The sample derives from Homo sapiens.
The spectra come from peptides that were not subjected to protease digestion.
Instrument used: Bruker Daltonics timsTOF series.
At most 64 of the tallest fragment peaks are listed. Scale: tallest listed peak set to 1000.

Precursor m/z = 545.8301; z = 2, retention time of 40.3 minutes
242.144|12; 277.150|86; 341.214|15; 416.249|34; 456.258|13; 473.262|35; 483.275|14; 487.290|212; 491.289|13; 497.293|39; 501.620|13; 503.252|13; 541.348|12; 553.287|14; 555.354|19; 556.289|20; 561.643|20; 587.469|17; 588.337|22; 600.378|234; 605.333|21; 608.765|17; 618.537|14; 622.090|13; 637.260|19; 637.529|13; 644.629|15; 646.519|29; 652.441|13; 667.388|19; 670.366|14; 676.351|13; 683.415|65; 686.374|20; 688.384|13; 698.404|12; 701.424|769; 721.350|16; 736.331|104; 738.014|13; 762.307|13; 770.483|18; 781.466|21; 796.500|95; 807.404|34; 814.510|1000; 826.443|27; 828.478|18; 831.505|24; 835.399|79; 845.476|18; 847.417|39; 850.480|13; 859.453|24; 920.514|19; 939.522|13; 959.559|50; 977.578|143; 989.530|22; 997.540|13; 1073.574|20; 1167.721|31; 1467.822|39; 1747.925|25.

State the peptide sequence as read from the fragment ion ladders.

The precursor, m/z 545.8301 with charge state 2+, has neutral mass 1089.646 Da.

The y series is read from the C-terminus and starts from water plus a proton (19.018):
y? 416.249: +397.231 = unidentified residues
y? 487.290: +71.041 = A
y? 600.378: +113.088 = L/I
y? 701.424: +101.046 = T
y? 814.510: +113.086 = L/I
y? 977.578: +163.068 = Y
Last y -> MH+ (whole peptide): 113.07 = L/I

b series, reading in from the N-terminus, initial value a proton (1.007):
b2 277.150: +276.143 = a gap that fits L/I + Y (order open)
b4 491.289: +214.139 = a gap that fits L/I + T (order open)
b? 831.505: +340.216 = unidentified residues
b? 959.559: +128.054 = Q
From the last b ion to the whole peptide (MH+ - H2O): 113.08 = L/I

Given the precursor mass, the b ion at 831.505 and the y ion at 416.249 break bonds that are 156.09 apart: R

LYLTIARQL is the matched peptide, and its calculated mass is 1089.655 Da. Telling L from I takes more than these masses.

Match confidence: 0.99
Identified fragments:
  416.249 y3 +RQL
  487.290 y4 +A
  600.378 y5 +I
  701.424 y6 +T
  814.510 y7 +L
  977.578 y8 +Y
  277.150 b2 +LY
  491.289 b4 +LT
  831.505 b7 +IAR
  959.559 b8 +Q
  242.144 y2-H2O
  683.415 y6-H2O
  796.500 y7-H2O
  473.262 b4-H2O